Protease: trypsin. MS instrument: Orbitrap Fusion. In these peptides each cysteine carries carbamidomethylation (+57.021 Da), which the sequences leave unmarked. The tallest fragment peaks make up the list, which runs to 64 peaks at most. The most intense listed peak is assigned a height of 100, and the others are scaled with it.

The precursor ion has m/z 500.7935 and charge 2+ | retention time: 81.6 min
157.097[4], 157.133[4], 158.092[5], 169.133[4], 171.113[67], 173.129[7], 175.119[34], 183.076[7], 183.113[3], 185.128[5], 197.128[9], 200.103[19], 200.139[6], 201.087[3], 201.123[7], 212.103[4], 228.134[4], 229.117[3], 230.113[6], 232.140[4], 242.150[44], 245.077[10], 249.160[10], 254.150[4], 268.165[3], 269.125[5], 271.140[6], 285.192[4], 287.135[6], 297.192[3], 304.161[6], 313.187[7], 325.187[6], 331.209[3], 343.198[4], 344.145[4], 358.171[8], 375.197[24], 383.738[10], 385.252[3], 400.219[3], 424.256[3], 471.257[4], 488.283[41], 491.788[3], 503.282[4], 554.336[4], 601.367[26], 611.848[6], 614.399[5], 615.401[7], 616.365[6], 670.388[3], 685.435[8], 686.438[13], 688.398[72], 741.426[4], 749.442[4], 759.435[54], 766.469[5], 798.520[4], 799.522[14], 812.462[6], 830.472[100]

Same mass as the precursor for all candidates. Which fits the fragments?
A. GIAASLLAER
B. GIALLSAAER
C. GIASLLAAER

Choose A, GIAASLLAER. The b and y ions that match come to 12 for A, 7 for B and 7 for C.

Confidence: 0.99
Peak labels:
157.133	int(IA-CO)
158.092	y1-NH3+
171.113	b2+
173.129	int(SL-CO)
175.119	y1+
183.076	int(AE-H2O)
183.113	int(SL-H2O)
185.128	int(IA)
201.087	int(AE)
201.123	int(SL)
212.103	int(AAS-H2O)
230.113	int(AAS)
242.150	b3+
285.192	a4+
287.135	y2-NH3+
304.161	y2+
313.187	b4+
343.198	int(IAAS)
358.171	y3-NH3+
375.197	y3+
400.219	b5+
471.257	y4-NH3+
488.283	y4+
491.788	prec-H2O++
601.367	y5+
670.388	y6-H2O+
688.398	y6+
741.426	y7-H2O+
759.435	y7+
812.462	y8-H2O+
830.472	y8+
Apparently also in the isolation window: AQIAGLLVGR/2 at m/z 499.31, with b2+ 200.103, y2+ 232.140, y3+ 331.209, y6+ 614.399, y7+ 685.435, y8+ 798.520